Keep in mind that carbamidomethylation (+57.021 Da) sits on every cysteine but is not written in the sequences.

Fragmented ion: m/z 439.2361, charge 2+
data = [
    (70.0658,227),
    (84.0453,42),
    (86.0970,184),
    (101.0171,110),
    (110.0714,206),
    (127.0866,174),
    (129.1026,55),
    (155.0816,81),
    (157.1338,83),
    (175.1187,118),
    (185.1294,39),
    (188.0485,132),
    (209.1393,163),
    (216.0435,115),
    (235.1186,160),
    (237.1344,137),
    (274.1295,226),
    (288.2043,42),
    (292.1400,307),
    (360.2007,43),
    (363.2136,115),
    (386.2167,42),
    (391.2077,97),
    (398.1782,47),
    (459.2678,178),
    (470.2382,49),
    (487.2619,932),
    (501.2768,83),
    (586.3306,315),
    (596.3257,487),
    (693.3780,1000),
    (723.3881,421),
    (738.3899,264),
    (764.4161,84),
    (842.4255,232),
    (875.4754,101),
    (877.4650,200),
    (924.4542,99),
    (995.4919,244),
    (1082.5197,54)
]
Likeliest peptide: GPHVPNTR
Match confidence: 99%
Alternatives: none
Share of listed intensity explained: 51%
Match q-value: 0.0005
Protein: Threonine--tRNA ligase (thrS, Q9I099)
Location: 183-190
Matched peaks:
70.0658 → imm P
110.0714 → imm H
127.0866 → a(2)
155.0816 → b(2)
175.1187 → y(1)
209.1393 → int HV-CO
235.1186 → int PH
237.1344 → int HV
274.1295 → b(3)-H2O
292.1400 → b(3)
363.2136 → a(4)
391.2077 → b(4)
470.2382 → y(4)-NH3
487.2619 → y(4)
586.3306 → y(5)
723.3881 → y(6)
877.4650 → prec

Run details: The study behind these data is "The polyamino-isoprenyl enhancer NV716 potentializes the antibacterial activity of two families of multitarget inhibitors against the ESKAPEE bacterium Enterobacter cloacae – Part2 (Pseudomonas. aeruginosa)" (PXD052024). The sample was sourced from Pseudomonas aeruginosa BWHPSA046. Lysate (1 mg/mL) incubated with CyC32yne 200 µM or DMSO overnight; click reaction with desthiobiotin-PEG3-azide; acetone precipitation; streptavidin enrichment; in-gel trypsin digestion; nanoLC-MS/MS on Q Exactive Plus (HCD). Conditions of this sample: strain: PAO1; material: total cell lysate; extract: streptavidin enrichment of desthiobiotin-clicked proteins. Proteins were subjected to digestion with trypsin. MS used: Q Exactive Plus. Peaks come from MaxQuant's processed lists, in which most multiply charged fragments are given as 1+.